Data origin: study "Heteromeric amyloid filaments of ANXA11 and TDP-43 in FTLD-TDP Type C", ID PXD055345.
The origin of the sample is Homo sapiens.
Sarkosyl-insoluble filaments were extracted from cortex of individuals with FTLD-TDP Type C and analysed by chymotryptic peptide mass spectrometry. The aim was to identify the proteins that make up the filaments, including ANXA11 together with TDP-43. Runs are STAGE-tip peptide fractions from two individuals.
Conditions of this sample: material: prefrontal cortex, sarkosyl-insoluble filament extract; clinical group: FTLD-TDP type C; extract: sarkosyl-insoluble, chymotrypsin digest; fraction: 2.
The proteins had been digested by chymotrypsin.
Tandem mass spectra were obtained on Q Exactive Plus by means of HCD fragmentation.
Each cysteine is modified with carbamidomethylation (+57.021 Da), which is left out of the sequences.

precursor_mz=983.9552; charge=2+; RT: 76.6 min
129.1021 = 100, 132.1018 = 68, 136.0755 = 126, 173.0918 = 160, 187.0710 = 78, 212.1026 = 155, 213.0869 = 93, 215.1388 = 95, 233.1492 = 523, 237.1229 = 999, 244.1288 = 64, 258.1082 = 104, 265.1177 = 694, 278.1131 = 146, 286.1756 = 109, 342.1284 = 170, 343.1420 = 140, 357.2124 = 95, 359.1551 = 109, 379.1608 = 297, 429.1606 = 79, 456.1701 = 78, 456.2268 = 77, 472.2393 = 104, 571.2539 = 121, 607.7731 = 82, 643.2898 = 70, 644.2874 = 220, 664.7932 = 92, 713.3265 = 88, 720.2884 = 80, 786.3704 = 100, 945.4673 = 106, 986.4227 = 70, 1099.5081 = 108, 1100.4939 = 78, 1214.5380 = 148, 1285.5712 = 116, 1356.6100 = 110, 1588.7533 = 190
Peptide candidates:
1) TYNPDESSKPNMIDAATL - fairly high, 90%
Modified residues: none
Calculated monoisotopic mass: 1965.8990 Da
Error: -1.6 ppm
Bond coverage: 6 of 17
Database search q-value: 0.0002
Species: Homo sapiens
Order taken from the database: T1-Y2, P4-E6, S7-K9, P10-A16
Marked peaks:
129.1021 = 100 = ?, 132.1018 = 68 = y1, 136.0755 = 126 = imm(Y), 173.0918 = 160 = int(AT), 187.0710 = 78 = int(DA), 212.1026 = 155 = int(NP), 213.0869 = 93 = int(PD), 215.1388 = 95 = y2-18, 233.1492 = 523 = y2, 237.1229 = 999 = a2, 244.1288 = 64 = int(AAT), 258.1082 = 104 = int(DAA), 265.1177 = 694 = b2, 278.1131 = 146 = int(YN), 286.1756 = 109 = y3-18, 342.1284 = 170 = int(PDE), 343.1420 = 140 = int(PNM), 357.2124 = 95 = y4-18, 359.1551 = 109 = int(DAAT), 379.1608 = 297 = b3, 429.1606 = 79 = int(PDES), 456.1701 = 78 = int(NPDE), 456.2268 = 77 = int(PNMI), 472.2393 = 104 = y5-18, 571.2539 = 121 = int(PNMID), 607.7731 = 82 = ?, 643.2898 = 70 = ?, 644.2874 = 220 = int(PDESSK), 664.7932 = 92 = ?, 713.3265 = 88 = ?, 720.2884 = 80 = b6, 786.3704 = 100 = y15-17^2, 945.4673 = 106 = y9, 986.4227 = 70 = ?, 1099.5081 = 108 = ?, 1100.4939 = 78 = ?, 1214.5380 = 148 = ?, 1285.5712 = 116 = ?, 1356.6100 = 110 = ?, 1588.7533 = 190 = y15